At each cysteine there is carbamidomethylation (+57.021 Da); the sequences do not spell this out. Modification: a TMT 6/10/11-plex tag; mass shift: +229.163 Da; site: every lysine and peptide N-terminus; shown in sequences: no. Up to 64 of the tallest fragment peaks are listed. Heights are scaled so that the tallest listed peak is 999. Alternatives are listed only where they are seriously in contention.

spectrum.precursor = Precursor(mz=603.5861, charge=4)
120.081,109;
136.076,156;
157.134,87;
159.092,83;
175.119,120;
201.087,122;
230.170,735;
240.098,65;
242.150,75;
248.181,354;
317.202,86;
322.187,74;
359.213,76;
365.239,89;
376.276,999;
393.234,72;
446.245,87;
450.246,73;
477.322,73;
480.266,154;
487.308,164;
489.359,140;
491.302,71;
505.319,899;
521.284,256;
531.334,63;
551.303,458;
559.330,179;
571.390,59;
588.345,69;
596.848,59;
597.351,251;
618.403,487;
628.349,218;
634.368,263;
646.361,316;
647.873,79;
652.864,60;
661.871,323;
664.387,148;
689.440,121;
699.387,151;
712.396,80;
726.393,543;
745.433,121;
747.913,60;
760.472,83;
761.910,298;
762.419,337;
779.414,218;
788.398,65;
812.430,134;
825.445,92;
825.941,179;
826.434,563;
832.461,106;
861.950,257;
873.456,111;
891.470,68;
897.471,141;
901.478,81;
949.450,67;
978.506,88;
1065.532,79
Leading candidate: SYALDGKEEAEAALEK
Assignment confidence: 99%
Competing matches: -
Formula: C98[13C]12H178N21[15N]3O35
Monoisotopic mass: 2410.3200 Da
Precursor mass error: -2.0 ppm
Backbone bonds with an ion: 14 of 15
Observed mass: 2410.315 Da
Order not shown by the fragments: G6-K7
Assigned peaks: {"imm. Y": 136.076, "internal EA": 201.087, "tag ion": 230.170, "b1": 317.202, "y1": 376.276, "b2": 480.266, "y2-H2O": 487.308, "y2": 505.319, "b3": 551.303, "b7-H2O^2": 588.345, "b7^2": 597.351, "y3": 618.403, "b8-H2O^2": 652.864, "b8^2": 661.871, "b4": 664.387, "y4": 689.440, "b9^2": 726.393, "y5": 760.472, "b10^2": 761.910, "b5": 779.414, "b11^2": 826.434, "b12^2": 861.950, "b13^2": 897.471}

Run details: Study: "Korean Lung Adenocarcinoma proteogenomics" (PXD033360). The sample is from Homo sapiens. Experimental condition: material: lung tissue; clinical group: never-smoker lung adenocarcinoma without EGFR or ALK alteration; extract: tryptic peptides, high-pH reversed-phase fraction, global proteome; fraction: 6. Proteins were cut into peptides with trypsin. Acquisition details: instrument Q Exactive, fragmentation HCD.